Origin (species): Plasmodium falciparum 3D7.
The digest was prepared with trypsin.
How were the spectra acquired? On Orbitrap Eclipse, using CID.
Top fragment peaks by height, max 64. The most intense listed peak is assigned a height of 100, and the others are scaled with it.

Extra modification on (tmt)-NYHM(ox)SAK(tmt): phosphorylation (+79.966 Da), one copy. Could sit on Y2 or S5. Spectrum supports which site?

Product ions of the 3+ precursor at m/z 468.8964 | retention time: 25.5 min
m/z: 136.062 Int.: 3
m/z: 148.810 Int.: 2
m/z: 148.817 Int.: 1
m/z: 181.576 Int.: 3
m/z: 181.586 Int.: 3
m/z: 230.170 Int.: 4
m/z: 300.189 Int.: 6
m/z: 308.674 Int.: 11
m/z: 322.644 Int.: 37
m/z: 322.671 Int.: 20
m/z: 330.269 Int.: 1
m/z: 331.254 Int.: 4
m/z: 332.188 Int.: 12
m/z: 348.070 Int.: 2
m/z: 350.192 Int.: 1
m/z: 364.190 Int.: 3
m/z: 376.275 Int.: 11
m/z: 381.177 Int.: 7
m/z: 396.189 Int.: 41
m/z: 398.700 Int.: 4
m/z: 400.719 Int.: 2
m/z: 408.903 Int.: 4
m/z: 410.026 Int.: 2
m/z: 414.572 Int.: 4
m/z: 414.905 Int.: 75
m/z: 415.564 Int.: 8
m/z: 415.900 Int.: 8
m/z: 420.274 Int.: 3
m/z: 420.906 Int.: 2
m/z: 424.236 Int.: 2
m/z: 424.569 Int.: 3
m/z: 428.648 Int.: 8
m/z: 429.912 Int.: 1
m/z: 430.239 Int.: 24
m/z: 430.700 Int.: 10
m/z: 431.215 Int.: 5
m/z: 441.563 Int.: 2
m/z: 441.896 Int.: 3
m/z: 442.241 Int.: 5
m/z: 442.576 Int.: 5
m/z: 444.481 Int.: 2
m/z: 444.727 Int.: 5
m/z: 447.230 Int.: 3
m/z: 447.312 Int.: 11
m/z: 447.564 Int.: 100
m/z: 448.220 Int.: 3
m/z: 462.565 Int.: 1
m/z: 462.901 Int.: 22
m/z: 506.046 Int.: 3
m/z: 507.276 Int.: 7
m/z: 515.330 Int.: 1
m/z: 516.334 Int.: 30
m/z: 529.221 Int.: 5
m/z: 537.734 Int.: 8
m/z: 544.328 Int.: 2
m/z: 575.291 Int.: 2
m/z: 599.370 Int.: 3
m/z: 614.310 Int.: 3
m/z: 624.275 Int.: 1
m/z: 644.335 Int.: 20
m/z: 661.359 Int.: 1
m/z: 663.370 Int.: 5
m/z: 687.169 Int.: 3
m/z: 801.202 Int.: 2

Modification site S5, peptide (tmt)-NYHM(ox)S(ph)AK(tmt). What is seen for b3 2+ at 322.671, b4 2+ at 396.189 and b3 at 644.335 fits S5 and does not fit Y2.

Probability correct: 99%
Assignments:
- 230.170: whole tag
- 322.671: b3 2+
- 332.188: y4-H3PO4 2+
- 376.275: y1
- 381.177: y4 2+
- 396.189: b4 2+
- 400.719: y5-H3PO4 2+
- 430.700: b5-H3PO4 2+
- 447.312: y2
- 447.564: precursor-CH4SO 3+
- 507.276: b2
- 516.334: y3-H3PO4
- 614.310: y3
- 644.335: b3
- 663.370: y4-H3PO4